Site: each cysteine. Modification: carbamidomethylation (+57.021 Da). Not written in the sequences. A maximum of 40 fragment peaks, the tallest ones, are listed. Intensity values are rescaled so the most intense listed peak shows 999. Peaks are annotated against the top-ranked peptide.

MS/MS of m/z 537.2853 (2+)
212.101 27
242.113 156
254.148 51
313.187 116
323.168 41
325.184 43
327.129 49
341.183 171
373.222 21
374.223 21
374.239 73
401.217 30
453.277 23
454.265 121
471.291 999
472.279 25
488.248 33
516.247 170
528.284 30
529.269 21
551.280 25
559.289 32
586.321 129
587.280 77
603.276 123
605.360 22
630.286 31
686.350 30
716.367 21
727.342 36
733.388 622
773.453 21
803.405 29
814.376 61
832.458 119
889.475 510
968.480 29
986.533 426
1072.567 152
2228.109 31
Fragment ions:
212.10  int(PN)
242.11  b3
254.15  int(PGV)
313.19  a4
323.17  b4-H2O
325.18  int(PNI)
327.13  int(DPN)
341.18  b4
374.24  y3
401.22  int(PGVF)
454.27  y4-NH3
471.29  y4
488.25  b5
516.25  int(PGVFD)
528.28  prec-H2O^2
586.32  y5
603.28  b6
716.37  y6-NH3
733.39  y6
814.38  b8
832.46  y7
889.48  y8
986.53  y9
Candidates, best first:
1. SPGVFDPNIK [very high]
Modifications: none; Molecular formula: C49H76N12O15; Precursor mass error: +0.7 ppm; Intensity explained: 87%; Cleavages seen: 8 of 9; Organism: Caulobacter vibrioides

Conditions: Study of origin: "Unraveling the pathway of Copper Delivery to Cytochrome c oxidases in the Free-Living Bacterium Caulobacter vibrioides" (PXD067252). The biological source of the sample is Caulobacter vibrioides NA1000. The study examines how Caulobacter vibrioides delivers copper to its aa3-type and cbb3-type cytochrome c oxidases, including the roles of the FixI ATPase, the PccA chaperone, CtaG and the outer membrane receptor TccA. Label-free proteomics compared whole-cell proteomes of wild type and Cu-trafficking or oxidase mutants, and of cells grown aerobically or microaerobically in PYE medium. Sample conditions: strain: NA1000; material: whole cells. Cleaved with trypsin. Mass spectrometer: timsTOF Pro.